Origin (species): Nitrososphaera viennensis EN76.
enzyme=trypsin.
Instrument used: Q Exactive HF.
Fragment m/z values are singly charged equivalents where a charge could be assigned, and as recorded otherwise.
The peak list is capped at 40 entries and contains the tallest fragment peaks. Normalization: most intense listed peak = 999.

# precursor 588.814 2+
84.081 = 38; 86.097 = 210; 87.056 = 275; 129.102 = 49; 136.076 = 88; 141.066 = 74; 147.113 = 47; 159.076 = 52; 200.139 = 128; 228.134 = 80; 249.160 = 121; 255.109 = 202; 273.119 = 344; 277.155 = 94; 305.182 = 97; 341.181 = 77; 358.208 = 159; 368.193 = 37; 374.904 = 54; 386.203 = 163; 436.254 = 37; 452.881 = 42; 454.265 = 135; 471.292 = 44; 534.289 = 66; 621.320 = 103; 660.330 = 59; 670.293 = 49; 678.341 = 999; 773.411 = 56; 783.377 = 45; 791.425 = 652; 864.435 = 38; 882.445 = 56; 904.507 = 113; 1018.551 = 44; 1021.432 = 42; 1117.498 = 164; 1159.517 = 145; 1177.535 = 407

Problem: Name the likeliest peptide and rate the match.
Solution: GTNLLGSTQGTK
Probability correct: 99%
Alternative assignments: none found

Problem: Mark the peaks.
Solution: imm K-NH3 (84.081), imm L/I (86.097), imm N (87.056), y1-H2O (129.102), b2-H2O (141.066), y1 (147.113), b2 (159.076), int NL-CO (200.139), int NL (228.134), b3-H2O (255.109), b3 (273.119), y3 (305.182), a4 (358.208), b4-H2O (368.193), b4 (386.203), y5 (534.289), y6 (621.320), y7-H2O (660.330), y7 (678.341), y8-H2O (773.411), y8 (791.425), y9 (904.507), y10 (1018.551)

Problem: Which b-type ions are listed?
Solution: b2, b3 and b4.

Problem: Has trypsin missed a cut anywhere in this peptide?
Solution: No, none.

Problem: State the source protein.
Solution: Putative NAD-dependent alcohol dehydrogenase (adh4, A0A060HUC6), residues 290 to 301.